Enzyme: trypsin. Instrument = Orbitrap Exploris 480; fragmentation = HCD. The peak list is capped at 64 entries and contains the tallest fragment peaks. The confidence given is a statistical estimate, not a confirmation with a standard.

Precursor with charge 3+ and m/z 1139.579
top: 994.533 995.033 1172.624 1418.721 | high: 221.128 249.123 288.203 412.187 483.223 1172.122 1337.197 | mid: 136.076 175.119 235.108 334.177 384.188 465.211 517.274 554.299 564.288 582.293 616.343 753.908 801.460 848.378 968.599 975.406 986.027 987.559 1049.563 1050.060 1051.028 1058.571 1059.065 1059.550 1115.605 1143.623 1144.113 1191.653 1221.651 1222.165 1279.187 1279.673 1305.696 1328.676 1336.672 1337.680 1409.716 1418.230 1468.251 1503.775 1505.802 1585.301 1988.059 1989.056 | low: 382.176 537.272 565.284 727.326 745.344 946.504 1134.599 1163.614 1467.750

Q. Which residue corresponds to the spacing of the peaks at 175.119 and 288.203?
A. The gap is 113.084, which matches leucine or isoleucine (L/I), residue mass 113.084.

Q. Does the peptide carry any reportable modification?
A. Modifications to report: none.

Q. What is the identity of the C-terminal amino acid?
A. R, arginine.

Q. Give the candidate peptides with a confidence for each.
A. TFYAVYDDVGGLQPGTQVSINGFSVGKVNDIR (99%)

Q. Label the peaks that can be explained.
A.
| m/z | ion |
|---|---|
| 175.119 | y1 |
| 288.203 | y2 |
| 517.274 | y4 |
| 616.343 | y5 |
| 801.460 | y7 |
| 987.559 | y9 |
| 1191.653 | y11 |
| 1305.696 | y12 |
| 1505.802 | y14 |
| 1988.059 | y19 |
| 994.533 | y19 2+ |
| 1058.571 | y20 2+ |
| 1143.623 | y22 2+ |
| 1172.122 | y23 2+ |
| 1221.651 | y24 2+ |
| 1279.187 | y25 2+ |
| 1336.672 | y26 2+ |
| 1418.230 | y27 2+ |
| 1467.750 | y28 2+ |
| 249.123 | b2 |
| 412.187 | b3 |
| 483.223 | b4 |
| 582.293 | b5 |
| 745.344 | b6 |
| 975.406 | b8 |
| 986.027 | y19-NH3 2+ |
| 1049.563 | y20-H2O 2+ |
| 1050.060 | y20-NH3 2+ |
| 1134.599 | y22-H2O 2+ |
| 1163.614 | y23-NH3 2+ |
| 1409.716 | y27-NH3 2+ |
| 465.211 | b4-H2O |
| 564.288 | b5-H2O |
| 221.128 | a2 |
| 384.188 | a3 |
| 554.299 | a5 |
| 235.108 | int YA |
| 334.177 | int YAV |
| 382.176 | int FYA |
| 136.076 | Y immonium |
| 995.033 | y19 2+ isotope |
| 1059.065 | y20 2+ isotope |
| 1172.624 | y23 2+ isotope |
| 1989.056 | y19 isotope |

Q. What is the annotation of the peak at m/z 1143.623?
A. Peak at m/z 1143.623, assigned y22 2+: the last 22 residues (GLQPGTQVSINGFSVGKVNDIR), charge 2+.

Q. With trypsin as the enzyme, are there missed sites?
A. 1 (after K27).

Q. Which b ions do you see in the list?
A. b2, b3, b4, b5, b6 and b8.

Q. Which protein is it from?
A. Mammalian cell entry related domain protein (Celly_2603, F0R9S5, Cellulophaga lytica), residues 38 to 69.